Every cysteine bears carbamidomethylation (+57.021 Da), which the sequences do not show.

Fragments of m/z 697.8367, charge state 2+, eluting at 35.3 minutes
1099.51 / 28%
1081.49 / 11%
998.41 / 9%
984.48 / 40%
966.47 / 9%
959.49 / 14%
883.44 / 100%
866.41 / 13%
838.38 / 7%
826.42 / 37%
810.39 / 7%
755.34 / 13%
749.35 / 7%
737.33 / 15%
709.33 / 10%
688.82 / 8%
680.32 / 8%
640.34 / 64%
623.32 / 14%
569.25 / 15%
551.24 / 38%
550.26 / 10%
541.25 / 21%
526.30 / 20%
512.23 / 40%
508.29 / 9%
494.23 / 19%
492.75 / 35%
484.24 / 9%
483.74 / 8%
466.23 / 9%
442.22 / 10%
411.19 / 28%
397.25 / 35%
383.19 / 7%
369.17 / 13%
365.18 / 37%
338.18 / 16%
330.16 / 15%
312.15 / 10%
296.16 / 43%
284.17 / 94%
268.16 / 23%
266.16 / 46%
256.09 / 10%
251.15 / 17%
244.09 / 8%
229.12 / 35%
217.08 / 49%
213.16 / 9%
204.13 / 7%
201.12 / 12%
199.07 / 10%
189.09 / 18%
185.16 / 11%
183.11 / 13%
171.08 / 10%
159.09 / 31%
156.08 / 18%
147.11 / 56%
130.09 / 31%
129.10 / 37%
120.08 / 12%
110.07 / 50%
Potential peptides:
#1 [-17.0265]-QALDTGWNELHK (0.99)
Mods: cyclisation to pyroglutamate on the N-terminus; Calculated mass: 1393.6626 Da; Matched intensity: 82%; Cleavages seen: 9 of 11; Source protein: Spectrin beta chain, non-erythrocytic 1 (SPTBN1, Q01082); Precursor neutral mass: 1393.659 Da
Peak assignments:
110.07	imm. H
129.10	y1-H2O
130.09	y1-NH3
147.11	y1
159.09	imm. W
189.09	internal DT-CO
199.07	internal DT-H2O
201.12	internal LD-CO
217.08	internal DT
229.12	internal LD
244.09	internal NE
251.15	internal LH
266.16	y2-H2O
268.16	a3
284.17	y2
296.16	b3
312.15	internal LDT-H2O
330.16	internal LDT
383.19	a4
397.25	y3
411.19	b4
442.22	y7++
483.74	y8-H2O++
484.24	y8-NH3++
492.75	y8++
494.23	b5-H2O
508.29	y4-H2O
512.23	b5
526.30	y4
541.25	y9-H2O++
550.26	y9++
551.24	b6-H2O
569.25	b6
640.34	y5
688.82	precursor-H2O++
737.33	b7-H2O
826.42	y6
866.41	y7-NH3
883.44	y7
966.47	y8-H2O
984.48	y8
1099.51	y9

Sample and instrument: The material is from Homo sapiens. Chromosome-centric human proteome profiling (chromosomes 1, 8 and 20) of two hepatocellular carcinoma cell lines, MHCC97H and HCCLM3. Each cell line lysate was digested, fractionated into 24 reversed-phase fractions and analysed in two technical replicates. Experimental condition: run type: fraction series; strain: MHCC97H; material: cells; health: hepatocellular carcinoma; method: Q Exactive, data-dependent LC-MS/MS. The fragmentation method was HCD.